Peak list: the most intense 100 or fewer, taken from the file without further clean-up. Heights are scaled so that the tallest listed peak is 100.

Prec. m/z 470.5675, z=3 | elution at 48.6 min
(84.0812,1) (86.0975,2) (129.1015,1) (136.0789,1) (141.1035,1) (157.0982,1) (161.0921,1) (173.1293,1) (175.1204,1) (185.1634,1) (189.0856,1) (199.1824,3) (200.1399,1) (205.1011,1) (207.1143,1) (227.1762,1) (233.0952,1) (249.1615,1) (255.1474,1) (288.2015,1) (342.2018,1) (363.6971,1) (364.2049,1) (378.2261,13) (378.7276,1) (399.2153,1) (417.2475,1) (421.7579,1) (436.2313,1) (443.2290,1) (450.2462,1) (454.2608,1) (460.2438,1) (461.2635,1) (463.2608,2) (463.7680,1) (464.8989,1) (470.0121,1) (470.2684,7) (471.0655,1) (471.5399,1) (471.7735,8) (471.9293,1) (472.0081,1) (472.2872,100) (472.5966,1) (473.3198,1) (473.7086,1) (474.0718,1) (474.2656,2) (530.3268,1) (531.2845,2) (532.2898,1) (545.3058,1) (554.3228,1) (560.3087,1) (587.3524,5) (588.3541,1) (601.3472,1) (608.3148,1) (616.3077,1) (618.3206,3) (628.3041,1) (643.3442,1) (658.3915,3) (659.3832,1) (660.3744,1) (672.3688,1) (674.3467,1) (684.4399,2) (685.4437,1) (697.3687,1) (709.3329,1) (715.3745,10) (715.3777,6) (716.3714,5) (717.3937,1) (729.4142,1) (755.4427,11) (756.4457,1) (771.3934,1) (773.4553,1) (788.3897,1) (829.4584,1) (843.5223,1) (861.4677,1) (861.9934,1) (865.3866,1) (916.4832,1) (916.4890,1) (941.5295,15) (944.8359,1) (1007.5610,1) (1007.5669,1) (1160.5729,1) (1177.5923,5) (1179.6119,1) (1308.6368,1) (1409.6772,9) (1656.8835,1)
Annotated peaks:
* 175.1204 = y1 +R
* 288.2015 = y2 +I
* 417.2475 = y3 +E
* 474.2656 = y4 +G
* 545.3058 = y5 +A
* 674.3467 = y6 +E
* 788.3897 = y7 +N
* 916.4832 = y8 +K
* 1177.5923 = y10 +NF
* 1308.6368 = y11 +M
* 233.0952 = b2 +TM
* 865.3866 = b7
* 1160.5729 = y10-NH3
* 205.1011 = a2
* 464.8989 = parent-NH3 3+
* 1409.6772 = parent
* 84.0812 = imm(K-NH3)
* 86.0975 = imm(L/I)
Peptide call: TMNFKNEAGEIR - very likely
Monoisotopic mass: 1408.6769 Da
Precursor error: +2.7 ppm
Bond coverage: 10 of 11

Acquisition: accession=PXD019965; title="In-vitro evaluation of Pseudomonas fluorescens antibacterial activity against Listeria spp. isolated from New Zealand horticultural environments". Organism: Pseudomonas fluorescens. Conditions of this sample: material: cells; medium: BHI broth; time: 24 h growth; extract: whole-cell lysate, tryptic digest. Proteolysis was carried out with trypsin. Tandem mass spectra were obtained on TripleTOF 6600.